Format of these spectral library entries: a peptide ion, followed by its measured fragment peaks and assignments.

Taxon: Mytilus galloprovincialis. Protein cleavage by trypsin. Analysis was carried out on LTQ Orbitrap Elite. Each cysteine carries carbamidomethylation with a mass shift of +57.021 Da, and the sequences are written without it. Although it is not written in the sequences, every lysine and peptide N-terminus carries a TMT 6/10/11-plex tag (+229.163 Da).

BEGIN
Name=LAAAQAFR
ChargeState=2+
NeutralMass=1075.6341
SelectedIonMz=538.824
# peak_mz,rel_int,ion
101.071,6,imm(Q)
110.071,10,
116.070,4,
120.081,19,imm(F)
143.081,5,
158.092,9,y1-17
173.149,6,
175.119,26,y1
175.156,3,
186.153,8,
188.160,10,
190.098,4,
191.118,4,
200.103,8,
229.166,3,
230.170,94,whole tag
248.180,12,
253.242,77,
253.254,88,
255.248,100,
255.261,72,
256.165,3,
257.255,76,
259.262,60,
259.274,69,
261.269,72,
271.140,9,
272.192,8,
305.161,14,y2-17
313.182,8,
315.259,11,a1
322.187,4,y2
342.177,6,
343.254,10,b1
351.311,4,
369.249,3,
376.198,4,y3-17
376.276,9,
386.295,3,a2
393.224,4,y3
414.292,10,b2
445.820,5,
473.326,4,
485.328,30,b3
521.235,4,
521.279,3,y4
528.367,4,a4
556.365,27,b4
573.390,4,
592.317,5,y5
656.427,5,a5
663.353,4,y6
684.424,18,b5
734.394,17,y7
847.478,5,
848.471,3,
902.487,3,
905.488,3,
918.508,11,
918.579,4,
919.512,34,
921.518,23,
923.512,4,
1075.701,6,
END
Confidence: secure

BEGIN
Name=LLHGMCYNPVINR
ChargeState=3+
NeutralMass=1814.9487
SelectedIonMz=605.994
# peak_mz,rel_int,ion
104.053,6,imm(M)
110.072,88,imm(H)
120.081,4,
133.044,19,imm(C(cam))
136.077,21,imm(Y)
158.093,3,y1-17
169.134,15,int(PV-28)
175.120,21,y1
195.078,4,
195.089,4,int(HG)
197.130,19,int(PV)
228.136,4,int(IN)
230.172,41,whole tag
248.182,21,
253.243,30,
253.256,38,
255.110,4,
255.250,34,
255.262,25,
257.257,26,
259.263,25,
261.270,30,
272.137,17,y2-17
278.115,3,int(YN)
289.164,10,y2
294.147,5,
296.108,8,int(CY-28)
310.215,5,int(PVI)
311.173,7,int(NPV)
315.261,19,a1
317.177,4,
324.103,3,int(CY)
343.256,52,b1
376.278,5,
377.238,3,
385.221,6,y3-17
402.248,14,y3
424.259,3,int(NPVI)
428.346,11,a2
438.146,4,int(CYN)
455.338,3,
456.341,100,b2
501.317,13,y4
553.232,4,
565.405,22,a3
581.342,7,y5-17
593.400,78,b3
598.370,57,y5
622.425,12,a4
650.423,95,b4
678.374,5,
695.387,4,y6-17
712.416,13,y6
723.384,6,
753.469,8,a5
781.463,20,b5
850.484,11,
875.478,12,y7
913.497,14,a6
941.494,5,b6
1035.507,12,y8
1052.569,4,
1055.575,3,
1210.700,5,
END
Confidence: secure

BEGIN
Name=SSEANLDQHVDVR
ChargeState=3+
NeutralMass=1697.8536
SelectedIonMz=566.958
# peak_mz,rel_int,ion
106.829,7,
110.071,79,imm(H)
158.093,7,y1-17
175.119,45,y1
186.154,7,
209.141,7,
213.544,7,
221.104,11,
230.170,59,whole tag
248.181,81,
249.099,17,
251.248,71,
253.242,71,
253.255,100,
255.248,85,
255.261,70,
257.256,56,
259.262,39,
259.275,37,
261.269,63,
265.382,7,
274.188,97,y2
296.876,6,
304.518,7,
381.151,6,int(DQH)
389.215,17,y3
403.865,6,
404.237,12,b2
444.597,7,
463.192,10,
473.329,14,
488.285,16,y4
505.285,16,a3
530.118,6,
533.277,57,b3
540.032,7,
553.312,7,
576.166,7,
576.320,7,a4
597.364,7,
604.314,43,b4
625.345,16,y5
636.884,6,
718.359,49,b5
742.790,7,
751.546,26,
753.402,14,y6
761.862,8,
789.350,6,
793.579,9,
845.999,8,
856.457,8,
858.701,8,
868.423,8,y7
900.095,8,
946.461,26,b7
956.327,9,
985.727,9,
986.374,8,
1115.722,8,
1194.211,10,
1208.420,12,
1250.554,10,
1641.745,11,
END
Confidence: probable